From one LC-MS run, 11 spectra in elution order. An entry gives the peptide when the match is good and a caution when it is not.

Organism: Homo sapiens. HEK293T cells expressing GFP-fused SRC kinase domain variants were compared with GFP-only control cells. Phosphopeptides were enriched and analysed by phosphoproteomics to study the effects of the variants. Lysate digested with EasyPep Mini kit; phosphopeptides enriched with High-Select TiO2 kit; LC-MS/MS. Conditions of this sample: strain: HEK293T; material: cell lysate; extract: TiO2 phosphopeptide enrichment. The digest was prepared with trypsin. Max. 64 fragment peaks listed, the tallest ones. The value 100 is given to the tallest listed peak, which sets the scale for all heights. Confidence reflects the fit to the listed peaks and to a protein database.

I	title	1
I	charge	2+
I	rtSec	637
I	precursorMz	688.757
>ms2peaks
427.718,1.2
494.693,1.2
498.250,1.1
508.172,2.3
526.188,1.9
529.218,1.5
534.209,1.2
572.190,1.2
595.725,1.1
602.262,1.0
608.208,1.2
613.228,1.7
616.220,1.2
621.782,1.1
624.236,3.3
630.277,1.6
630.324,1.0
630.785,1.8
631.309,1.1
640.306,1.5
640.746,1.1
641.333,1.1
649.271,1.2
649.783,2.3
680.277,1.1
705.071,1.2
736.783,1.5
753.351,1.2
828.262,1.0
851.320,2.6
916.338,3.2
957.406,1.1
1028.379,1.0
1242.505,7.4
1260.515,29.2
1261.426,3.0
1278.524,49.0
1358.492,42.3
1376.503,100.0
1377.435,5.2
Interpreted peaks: y8^2 494.693 | b5-H2O 508.172 | b5 526.188 | b10^2 572.190 | y10^2 595.725 | b6 613.228 | y11^2 624.236 | y7-H3PO4 753.351 | y7 851.320 | b9-H3PO4 916.338 | prec 1376.503
Top hit: EGSDHSS[+79.9663]SFESK
Confidence: low
Also possible: EGSDHSSS[+79.9663]FESK, very low; EGSDHSSSFES[+79.9663]K, very low

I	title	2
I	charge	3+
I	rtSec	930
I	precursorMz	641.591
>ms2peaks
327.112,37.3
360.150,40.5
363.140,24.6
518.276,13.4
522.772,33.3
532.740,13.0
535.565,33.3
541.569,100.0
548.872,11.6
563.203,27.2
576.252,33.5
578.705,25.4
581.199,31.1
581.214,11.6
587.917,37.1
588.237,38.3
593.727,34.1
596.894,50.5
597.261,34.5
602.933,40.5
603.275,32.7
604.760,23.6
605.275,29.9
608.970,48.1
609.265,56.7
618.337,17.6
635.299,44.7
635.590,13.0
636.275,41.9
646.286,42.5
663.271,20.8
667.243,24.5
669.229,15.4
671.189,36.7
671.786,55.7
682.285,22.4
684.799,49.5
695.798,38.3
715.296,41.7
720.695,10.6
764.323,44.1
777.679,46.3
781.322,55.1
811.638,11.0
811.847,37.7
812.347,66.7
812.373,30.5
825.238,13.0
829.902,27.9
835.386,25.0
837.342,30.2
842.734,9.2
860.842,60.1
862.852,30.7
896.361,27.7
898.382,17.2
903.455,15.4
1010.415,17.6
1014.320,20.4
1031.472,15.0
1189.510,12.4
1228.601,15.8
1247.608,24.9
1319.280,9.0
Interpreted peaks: b3 363.140 | b5-H2O 563.203 | b5 581.199 | prec-H2O^3 635.590 | y11-NH3^2 663.271 | y11^2 671.786 | y12^2 715.296 | y14-H3PO4^2 811.847 | y14-H3PO4^2 iso1 812.347 | y14^2 860.842 | y7 903.455
Top hit: TTC[+57.0215]MSSQGS[+79.9663]DDEQIKR
Confidence: low
Also possible: TTC[+57.0215]MSS[+79.9663]QGSDDEQIKR, very low

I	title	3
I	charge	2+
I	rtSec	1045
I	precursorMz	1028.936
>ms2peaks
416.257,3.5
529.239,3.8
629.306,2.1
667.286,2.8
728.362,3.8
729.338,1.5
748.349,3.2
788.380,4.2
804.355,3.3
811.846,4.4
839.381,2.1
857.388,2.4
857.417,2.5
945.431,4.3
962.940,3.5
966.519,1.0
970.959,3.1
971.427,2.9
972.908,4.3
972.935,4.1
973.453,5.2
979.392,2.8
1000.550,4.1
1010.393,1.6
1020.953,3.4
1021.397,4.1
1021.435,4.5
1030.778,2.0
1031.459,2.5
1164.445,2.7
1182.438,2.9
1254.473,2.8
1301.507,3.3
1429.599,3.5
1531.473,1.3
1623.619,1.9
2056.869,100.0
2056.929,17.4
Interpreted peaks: y4 416.257 | b7 729.338 | y7 788.380 | b8-H2O 839.381 | b8 857.388 | b10 1031.459 | y13 1429.599 | b15-H2O 1623.619 | prec 2056.869
Top hit: NPETSVTQSSS[+79.9663]AQDEPATK
Confidence: low
Also possible: NPETSVTQSS[+79.9663]SAQDEPATK, very low; NPETSVTQS[+79.9663]SSAQDEPATK, very low

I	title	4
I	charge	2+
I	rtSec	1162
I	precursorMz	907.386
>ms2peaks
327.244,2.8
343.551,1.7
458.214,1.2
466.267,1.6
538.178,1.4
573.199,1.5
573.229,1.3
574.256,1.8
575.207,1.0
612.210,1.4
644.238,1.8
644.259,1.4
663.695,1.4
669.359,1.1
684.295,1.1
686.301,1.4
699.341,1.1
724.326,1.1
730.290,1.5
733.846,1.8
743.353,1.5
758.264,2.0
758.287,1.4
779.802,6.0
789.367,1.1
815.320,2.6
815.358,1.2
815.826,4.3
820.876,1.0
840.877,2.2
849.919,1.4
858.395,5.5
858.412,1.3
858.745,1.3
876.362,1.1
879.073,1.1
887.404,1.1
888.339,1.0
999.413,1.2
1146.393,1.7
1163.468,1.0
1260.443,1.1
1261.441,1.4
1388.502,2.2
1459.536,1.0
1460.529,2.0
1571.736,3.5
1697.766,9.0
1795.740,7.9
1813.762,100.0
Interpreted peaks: y5 573.199 | y6 644.238 | b7 669.359 | b14-H2O^2 733.846 | y7 758.287 | y14^2 779.802 | y15^2 815.320 | y15^2 iso1 815.826 | b16-H3PO4^2 820.876 | prec-H3PO4^2 858.395 | y11 1260.443 | y11 iso1 1261.441 | y12 1388.502 | y13 1459.536 | b15 1571.736 | prec 1813.762
Top hit: LAAVAQDEEENASRSS[+79.9663]G
Confidence: low
Also possible: LAAVAQDEEENAS[+79.9663]RSSG, low; LAAVAQDEEENASRS[+79.9663]SG, very low

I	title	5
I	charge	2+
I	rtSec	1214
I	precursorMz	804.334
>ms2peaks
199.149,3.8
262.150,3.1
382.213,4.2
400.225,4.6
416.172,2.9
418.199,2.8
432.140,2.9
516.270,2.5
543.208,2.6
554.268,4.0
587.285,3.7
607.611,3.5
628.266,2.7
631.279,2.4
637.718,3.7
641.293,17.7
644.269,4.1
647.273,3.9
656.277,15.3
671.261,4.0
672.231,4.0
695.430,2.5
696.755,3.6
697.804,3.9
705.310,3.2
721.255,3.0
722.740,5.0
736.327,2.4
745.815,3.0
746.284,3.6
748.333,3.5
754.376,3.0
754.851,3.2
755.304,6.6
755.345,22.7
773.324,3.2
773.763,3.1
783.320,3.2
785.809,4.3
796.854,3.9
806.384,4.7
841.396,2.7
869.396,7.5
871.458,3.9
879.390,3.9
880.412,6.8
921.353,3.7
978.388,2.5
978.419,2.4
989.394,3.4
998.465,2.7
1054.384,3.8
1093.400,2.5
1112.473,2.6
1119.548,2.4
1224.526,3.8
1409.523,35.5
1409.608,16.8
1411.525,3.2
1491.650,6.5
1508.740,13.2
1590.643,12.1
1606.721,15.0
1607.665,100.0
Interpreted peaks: y2 262.150 | b4-H2O 382.213 | b4 400.225 | int(SNDD) 432.140 | y5 641.293 | y12-H3PO4^2 656.277 | y12-NH3^2 696.755 | y13-NH3^2 746.284 | y6 754.376 | prec-H3PO4^2 755.345 | b9-H3PO4 869.396 | y8-H3PO4 880.412 | y8 978.388 | y9 1093.400 | y11-H3PO4 1224.526 | y12 1409.523 | prec 1607.665
Top hit: VVSNDDGS[+79.9663]ISYESR
Confidence: fairly high
Also possible: n/a
Modifications: phosphorylation on S8; Cleavages seen: 7 of 13

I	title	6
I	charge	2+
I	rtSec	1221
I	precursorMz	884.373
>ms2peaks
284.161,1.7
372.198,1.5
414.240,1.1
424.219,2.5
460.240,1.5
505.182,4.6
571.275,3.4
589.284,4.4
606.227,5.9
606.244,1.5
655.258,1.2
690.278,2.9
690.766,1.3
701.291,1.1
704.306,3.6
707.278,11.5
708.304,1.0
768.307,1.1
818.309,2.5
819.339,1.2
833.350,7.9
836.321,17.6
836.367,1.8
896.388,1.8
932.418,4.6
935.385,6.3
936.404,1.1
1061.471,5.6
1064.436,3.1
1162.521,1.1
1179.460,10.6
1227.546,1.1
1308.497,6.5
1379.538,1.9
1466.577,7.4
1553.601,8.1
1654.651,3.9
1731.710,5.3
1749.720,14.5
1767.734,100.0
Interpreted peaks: b3-H2O 284.161 | b5 460.240 | y3 505.182 | b6-H2O 571.275 | b6 589.284 | y4 606.227 | y11^2 690.278 | b7 704.306 | y5 707.278 | y13-H2O^2 768.307 | y6-H2O 818.309 | b8 833.350 | y6 836.321 | b9 932.418 | y7 935.385 | b10 1061.471 | y8 1064.436 | b11 1162.521 | y9 1179.460 | y10 1308.497 | y11 1379.538 | y12 1466.577 | y13 1553.601 | y14 1654.651 | prec 1767.734
Top hit: LTSSAEDEVETTY[+79.9663]SR
Confidence: high
Also possible: n/a
Modifications: phosphorylation on Y13; Cleavages seen: 12 of 14

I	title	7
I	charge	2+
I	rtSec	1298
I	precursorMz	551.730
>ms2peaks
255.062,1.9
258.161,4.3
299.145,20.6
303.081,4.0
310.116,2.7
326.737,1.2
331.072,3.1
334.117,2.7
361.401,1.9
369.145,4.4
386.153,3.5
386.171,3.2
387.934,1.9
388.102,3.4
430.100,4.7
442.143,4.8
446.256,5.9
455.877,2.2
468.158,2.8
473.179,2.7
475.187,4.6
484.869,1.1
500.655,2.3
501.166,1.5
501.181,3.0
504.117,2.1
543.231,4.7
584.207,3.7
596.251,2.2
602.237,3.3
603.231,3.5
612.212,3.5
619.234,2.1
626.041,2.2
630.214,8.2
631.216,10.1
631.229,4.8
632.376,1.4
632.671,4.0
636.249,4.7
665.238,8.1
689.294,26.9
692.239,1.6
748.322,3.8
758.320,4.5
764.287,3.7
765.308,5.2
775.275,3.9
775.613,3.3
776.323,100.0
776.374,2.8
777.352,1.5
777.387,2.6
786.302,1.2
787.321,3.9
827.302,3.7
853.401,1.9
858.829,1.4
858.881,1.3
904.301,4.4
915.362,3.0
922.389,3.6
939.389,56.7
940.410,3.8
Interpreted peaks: int(SY[+79.9663]) 331.072 | a3 386.171 | y4 446.256 | y5 689.294 | y6-H2O 758.320 | y6 776.323 | b6 827.302 | y7 939.389
Top hit: YYSY[+79.9663]GLEK
Confidence: high
Also possible: n/a
Modifications: phosphorylation on Y4; Cleavages seen: 5 of 7

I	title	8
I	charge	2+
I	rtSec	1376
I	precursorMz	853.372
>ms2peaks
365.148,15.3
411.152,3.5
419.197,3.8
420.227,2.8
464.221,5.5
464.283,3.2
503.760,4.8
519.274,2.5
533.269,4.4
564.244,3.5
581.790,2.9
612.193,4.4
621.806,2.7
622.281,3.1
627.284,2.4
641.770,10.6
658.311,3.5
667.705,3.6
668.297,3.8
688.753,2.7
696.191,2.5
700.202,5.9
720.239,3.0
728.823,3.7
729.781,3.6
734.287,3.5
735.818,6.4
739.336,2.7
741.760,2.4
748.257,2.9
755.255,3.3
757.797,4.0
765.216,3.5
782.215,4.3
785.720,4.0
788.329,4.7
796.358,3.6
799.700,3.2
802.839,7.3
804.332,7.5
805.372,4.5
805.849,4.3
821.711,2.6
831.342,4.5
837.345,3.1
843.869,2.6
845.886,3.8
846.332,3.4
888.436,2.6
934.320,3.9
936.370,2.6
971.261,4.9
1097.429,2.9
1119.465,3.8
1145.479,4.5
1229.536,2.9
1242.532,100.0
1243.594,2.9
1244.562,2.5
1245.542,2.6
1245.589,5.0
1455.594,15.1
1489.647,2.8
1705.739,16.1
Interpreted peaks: b3 365.148 | b4 464.221 | y9-H2O^2 564.244 | b6 658.311 | y6-H2O 804.332 | y9 1145.479 | y10 1242.532 | prec 1705.739
Top hit: SNYVPPPETY[+79.9663]TTEK
Confidence: medium
Also possible: n/a

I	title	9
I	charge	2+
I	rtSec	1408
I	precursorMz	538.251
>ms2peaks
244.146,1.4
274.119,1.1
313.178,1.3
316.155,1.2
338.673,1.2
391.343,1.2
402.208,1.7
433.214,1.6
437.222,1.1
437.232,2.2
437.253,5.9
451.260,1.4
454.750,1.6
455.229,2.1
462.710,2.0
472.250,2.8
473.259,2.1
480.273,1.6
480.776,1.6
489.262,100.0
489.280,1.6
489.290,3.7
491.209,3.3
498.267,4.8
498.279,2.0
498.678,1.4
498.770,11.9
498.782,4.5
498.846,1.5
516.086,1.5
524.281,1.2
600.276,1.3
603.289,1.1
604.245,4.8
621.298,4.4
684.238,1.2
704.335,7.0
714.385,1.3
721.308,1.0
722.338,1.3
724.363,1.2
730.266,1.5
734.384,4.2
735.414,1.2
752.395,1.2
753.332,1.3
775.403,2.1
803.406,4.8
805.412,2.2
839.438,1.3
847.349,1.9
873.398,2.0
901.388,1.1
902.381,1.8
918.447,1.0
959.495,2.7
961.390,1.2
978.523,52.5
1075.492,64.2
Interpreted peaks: b7-H3PO4^2 402.208 | y3 437.253 | b4-NH3 455.229 | b4 472.250 | prec-H3PO4^2 489.262 | y4 604.245 | y5-H3PO4 621.298 | b6-H3PO4 704.335 | y6-H3PO4 734.384 | b7-H3PO4 803.406 | b7 901.388 | prec 1075.492
Top hit: SRLDS[+79.9663]YVR
Confidence: fairly high
Also possible: n/a
Modifications: phosphorylation on S5; Cleavages seen: 3 of 7

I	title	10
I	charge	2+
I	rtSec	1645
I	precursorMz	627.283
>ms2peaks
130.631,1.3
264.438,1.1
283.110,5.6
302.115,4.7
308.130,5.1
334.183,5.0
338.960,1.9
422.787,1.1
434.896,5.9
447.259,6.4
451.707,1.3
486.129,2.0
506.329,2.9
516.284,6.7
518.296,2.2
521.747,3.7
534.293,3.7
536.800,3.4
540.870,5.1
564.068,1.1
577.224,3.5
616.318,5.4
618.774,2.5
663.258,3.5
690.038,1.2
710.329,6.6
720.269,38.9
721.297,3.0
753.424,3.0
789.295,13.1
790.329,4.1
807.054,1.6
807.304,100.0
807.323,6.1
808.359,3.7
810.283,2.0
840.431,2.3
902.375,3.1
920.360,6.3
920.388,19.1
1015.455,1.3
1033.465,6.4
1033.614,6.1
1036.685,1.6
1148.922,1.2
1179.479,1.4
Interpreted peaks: b4 447.259 | b5-H2O 516.284 | b5 534.293 | prec-NH3^2 618.774 | y5 663.258 | y6 720.269 | y7-H2O 789.295 | y7 807.304 | y8-H2O 902.375 | y8 920.388 | y9-H2O 1015.455 | y9 1033.465
Top hit: GYLISGSSY[+79.9663]AR
Confidence: high
Also possible: n/a
Modifications: phosphorylation on Y9; Cleavages seen: 5 of 10

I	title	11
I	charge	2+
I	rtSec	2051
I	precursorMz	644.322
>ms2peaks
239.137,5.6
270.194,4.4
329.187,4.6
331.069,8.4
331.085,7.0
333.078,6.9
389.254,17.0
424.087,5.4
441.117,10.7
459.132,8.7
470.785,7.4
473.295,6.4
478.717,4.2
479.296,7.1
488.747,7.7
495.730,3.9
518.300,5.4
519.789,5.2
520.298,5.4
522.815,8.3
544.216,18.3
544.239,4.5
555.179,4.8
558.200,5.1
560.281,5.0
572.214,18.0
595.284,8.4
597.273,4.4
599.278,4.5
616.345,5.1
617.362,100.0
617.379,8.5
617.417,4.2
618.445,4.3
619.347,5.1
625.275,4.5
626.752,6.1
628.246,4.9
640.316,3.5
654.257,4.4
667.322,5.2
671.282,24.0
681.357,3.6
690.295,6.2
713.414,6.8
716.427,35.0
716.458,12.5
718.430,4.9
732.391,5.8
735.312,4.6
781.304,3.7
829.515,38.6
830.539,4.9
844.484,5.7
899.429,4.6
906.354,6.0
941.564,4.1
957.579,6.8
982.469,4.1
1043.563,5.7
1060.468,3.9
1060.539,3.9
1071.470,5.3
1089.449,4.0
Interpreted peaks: y2-H2O 270.194 | int(SQL) 329.187 | b2 331.069 | y3 389.254 | b3-H2O 441.117 | b3 459.132 | y8-NH3^2 470.785 | y8^2 479.296 | y4 518.300 | y9^2 522.815 | a4 544.216 | b4-NH3 555.179 | b4 572.214 | y5 617.362 | b5-NH3 654.257 | b5 671.282 | y6 716.427 | y7 829.515 | y8 957.579
Top hit: Y[+79.9663]SQLVVETIR
Confidence: high
Also possible: n/a
Modifications: phosphorylation on Y1; Cleavages seen: 7 of 9